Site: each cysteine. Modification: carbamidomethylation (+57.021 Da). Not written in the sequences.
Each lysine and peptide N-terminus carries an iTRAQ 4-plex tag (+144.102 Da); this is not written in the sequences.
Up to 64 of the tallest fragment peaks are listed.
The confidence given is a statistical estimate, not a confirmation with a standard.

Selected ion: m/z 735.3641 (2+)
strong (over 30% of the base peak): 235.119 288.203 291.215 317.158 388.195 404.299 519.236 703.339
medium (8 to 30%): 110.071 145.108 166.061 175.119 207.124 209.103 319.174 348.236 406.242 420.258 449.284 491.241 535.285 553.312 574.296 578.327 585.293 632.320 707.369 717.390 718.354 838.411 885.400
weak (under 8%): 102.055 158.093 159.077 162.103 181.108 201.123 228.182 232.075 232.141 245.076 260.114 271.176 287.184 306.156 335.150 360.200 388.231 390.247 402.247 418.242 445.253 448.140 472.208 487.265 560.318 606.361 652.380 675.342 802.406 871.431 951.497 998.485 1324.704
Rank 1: GDAMIMEETGK
Match confidence: 99%
Mods: only the fixed ones | Matched intensity: 36% | Cleavages seen: 9 of 10 | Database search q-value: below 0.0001 | Protein match: Proliferation-associated protein 2G4 (Pa2g4, P50580) | Protein positions: 52-62 | Taxon: Mus musculus | Neutral mass: 1468.714 Da
Peaks accounted for:
| m/z | ion |
|---|---|
| 102.055 | immonium E |
| 145.108 | intact tag |
| 291.215 | y1+ |
| 317.158 | b2+ |
| 348.236 | y2+ |
| 360.200 | a3+ |
| 388.195 | b3+ |
| 449.284 | y3+ |
| 491.241 | a4+ |
| 519.236 | b4+ |
| 560.318 | y4-H2O+ |
| 578.327 | y4+ |
| 632.320 | b5+ |
| 707.369 | y5+ |
| 838.411 | y6+ |
| 951.497 | y7+ |

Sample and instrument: Sample species: Mus musculus. Sample details: material: sperm; itraq mix: Cmtm4 knockout and wild type. Protease for the digest: trypsin. Spectra from Q Exactive.